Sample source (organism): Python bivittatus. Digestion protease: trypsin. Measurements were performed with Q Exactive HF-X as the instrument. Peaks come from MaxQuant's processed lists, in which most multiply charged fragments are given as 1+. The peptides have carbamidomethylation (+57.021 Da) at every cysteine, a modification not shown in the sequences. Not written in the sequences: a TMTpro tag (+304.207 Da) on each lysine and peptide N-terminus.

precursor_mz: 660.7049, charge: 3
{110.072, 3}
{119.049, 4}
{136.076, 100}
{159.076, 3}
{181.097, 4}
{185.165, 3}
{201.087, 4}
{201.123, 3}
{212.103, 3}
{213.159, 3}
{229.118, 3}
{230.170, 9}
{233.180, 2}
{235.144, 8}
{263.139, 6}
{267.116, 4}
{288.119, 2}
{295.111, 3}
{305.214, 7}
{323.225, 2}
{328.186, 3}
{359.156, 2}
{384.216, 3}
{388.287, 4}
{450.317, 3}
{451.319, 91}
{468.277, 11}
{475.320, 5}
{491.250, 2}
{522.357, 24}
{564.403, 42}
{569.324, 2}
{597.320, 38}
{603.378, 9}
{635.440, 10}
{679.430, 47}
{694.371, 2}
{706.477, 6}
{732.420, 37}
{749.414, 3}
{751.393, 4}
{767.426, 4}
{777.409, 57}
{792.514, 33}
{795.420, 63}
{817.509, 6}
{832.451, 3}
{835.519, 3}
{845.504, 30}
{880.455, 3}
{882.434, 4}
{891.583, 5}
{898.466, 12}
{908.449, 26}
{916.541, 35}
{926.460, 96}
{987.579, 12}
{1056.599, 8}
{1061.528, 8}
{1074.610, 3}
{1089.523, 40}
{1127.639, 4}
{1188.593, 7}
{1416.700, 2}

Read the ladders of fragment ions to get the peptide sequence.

From precursor m/z 660.7049 and charge 3+, the neutral mass comes to 1979.093 Da.

The y series is read from the C-terminus and starts from water plus a proton (19.018):
y1 451.319: +432.301 = K(+304.21)
y2 564.403: +113.084 = L/I
y3 679.430: +115.027 = D
y4 792.514: +113.084 = L/I
y5 891.583: +99.069 = V
Mass difference, last y ion to MH+: 1088.52 = a stretch that the mass alone does not identify

b series (read from the N-terminus; start 1.007, a proton):
b1 468.277: +467.270 = Y with the terminal +304.21
b2 597.320: +129.043 = E
b3 694.371: +97.051 = P
b4 795.420: +101.049 = T
b5 926.460: +131.040 = M
b6 1089.523: +163.063 = Y
b7 1188.593: +99.070 = V
b9 1416.700: +228.107 = possibly D + L/I, or E + V, or M + P (order not shown)
The whole peptide (MH+ - H2O) lies 545.39 above the last b ion, matching possibly K(+304.21) + L/I (order not shown)

The matched peptide is YEPTMYVLDIK, calculated mass 1979.093 Da. The mass differences alone cannot distinguish L from I.

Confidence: firm, 99%
Fragment annotation:
ion	m/z
immonium Y	136.076
int(VL-CO)	185.165
int(LD-CO)	201.123
int(VL)	213.159
int(LD)	229.118
int(YV-CO)	235.144
int(YV)	263.139
int(MY-CO)	267.116
int(MY)	295.111
tag ion	305.214
int(VLD)	328.186
y1	451.319
b1	468.277
int(YVLD)	491.250
y2	564.403
a2	569.324
b2	597.320
y3	679.430
b3	694.371
a4	767.426
b4-H2O	777.409
y4	792.514
b4	795.420
y5	891.583
a5	898.466
b5-H2O	908.449
b5	926.460
a6	1061.528
b6	1089.523
b7	1188.593
b9	1416.700